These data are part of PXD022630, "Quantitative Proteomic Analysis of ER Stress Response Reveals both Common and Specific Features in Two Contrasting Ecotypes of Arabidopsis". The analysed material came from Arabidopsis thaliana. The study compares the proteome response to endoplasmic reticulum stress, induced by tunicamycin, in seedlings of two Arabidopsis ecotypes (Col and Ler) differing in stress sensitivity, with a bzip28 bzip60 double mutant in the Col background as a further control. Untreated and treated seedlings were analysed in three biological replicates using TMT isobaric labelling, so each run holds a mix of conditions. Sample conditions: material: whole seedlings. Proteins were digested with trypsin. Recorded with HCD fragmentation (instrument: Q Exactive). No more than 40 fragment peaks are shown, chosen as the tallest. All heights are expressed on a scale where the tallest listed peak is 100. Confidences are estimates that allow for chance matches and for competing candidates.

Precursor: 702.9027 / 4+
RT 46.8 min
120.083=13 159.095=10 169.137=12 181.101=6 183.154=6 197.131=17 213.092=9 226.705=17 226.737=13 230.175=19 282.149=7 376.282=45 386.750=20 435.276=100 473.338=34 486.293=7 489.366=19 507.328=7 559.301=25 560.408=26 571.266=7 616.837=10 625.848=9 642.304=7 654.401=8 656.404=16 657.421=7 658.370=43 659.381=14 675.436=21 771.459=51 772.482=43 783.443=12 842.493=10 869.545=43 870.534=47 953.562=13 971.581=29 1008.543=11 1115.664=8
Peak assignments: [(376.282, "y1 +K(tmt)"), (489.366, "y2 +L"), (560.408, "y3 +A"), (675.436, "y4 +D"), (772.482, "y5 +P"), (386.750, "y5(2+)"), (869.545, "y6 +P"), (435.276, "y6(2+)"), (559.301, "b3 +(tmt)-DVD"), (658.370, "b4 +V"), (771.459, "b5 +I"), (870.534, "b6 +V"), (971.581, "b7 +T"), (657.421, "y4-18"), (953.562, "b7-18"), (169.137, "PV-28 internal"), (197.131, "PV internal"), (213.092, "PD internal"), (230.175, "tag ion"), (659.381, "b4 M+1")]
Candidate sequences:
  (tmt)-DVDVIVTPTTGMTAPVIPPDALK(tmt): 0.90
Modifications: a TMT 6/10/11-plex tag on the N-terminus and a TMT 6/10/11-plex tag on K23
Chemical formula: C121[13C]8H216N26[15N]2O38S
Error: +2.0 ppm
Matched intensity: 73%
Observed mass: 2807.582 Da
Order taken from the database: D1-D3, P8-I17